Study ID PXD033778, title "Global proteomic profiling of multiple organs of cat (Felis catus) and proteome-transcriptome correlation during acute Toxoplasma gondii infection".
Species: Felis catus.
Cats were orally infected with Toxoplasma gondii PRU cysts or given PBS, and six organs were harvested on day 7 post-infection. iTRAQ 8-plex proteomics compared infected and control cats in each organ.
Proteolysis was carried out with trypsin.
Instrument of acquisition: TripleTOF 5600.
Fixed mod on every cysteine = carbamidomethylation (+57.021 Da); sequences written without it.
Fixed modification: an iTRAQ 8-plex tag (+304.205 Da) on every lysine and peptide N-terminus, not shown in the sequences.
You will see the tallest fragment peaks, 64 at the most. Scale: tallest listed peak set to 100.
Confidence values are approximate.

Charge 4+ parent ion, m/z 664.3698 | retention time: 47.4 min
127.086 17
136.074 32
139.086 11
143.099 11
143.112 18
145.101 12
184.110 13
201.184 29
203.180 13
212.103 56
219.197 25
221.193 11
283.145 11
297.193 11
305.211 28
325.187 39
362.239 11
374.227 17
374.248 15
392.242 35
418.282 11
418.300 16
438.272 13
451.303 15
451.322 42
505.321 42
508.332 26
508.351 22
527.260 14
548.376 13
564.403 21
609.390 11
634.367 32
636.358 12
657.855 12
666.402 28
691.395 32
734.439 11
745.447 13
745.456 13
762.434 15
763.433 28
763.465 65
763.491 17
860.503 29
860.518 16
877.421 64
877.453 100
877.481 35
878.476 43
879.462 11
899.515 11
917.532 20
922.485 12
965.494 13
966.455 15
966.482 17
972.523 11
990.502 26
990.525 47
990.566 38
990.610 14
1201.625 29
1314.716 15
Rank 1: SLEGADLPNLLFYGPPGTGK
Match confidence: very high
Modified residues: only the fixed ones
Intensity explained: 50%
Backbone bonds with an ion: 16 of 19
Marked peaks: 136.07 [Imm-Y] | 212.10 [internal PN] | 305.21 [cleaved tag] | 325.19 [internal LPN] | 392.24 [b1] | 438.27 [internal LPNL] | 451.32 [y1] | 505.32 [b2] | 508.33 [y2] | 609.39 [y3] | 634.37 [b3] | 666.40 [y4] | 691.40 [b4] | 745.45 [y5-H2O] | 762.43 [b5] | 763.47 [y5] | 860.52 [y6] | 877.45 [b6] | 899.52 [y7-H2O] | 917.53 [y7] | 972.52 [b7-H2O] | 990.53 [b7] | 1201.63 [b9] | 1314.72 [b10]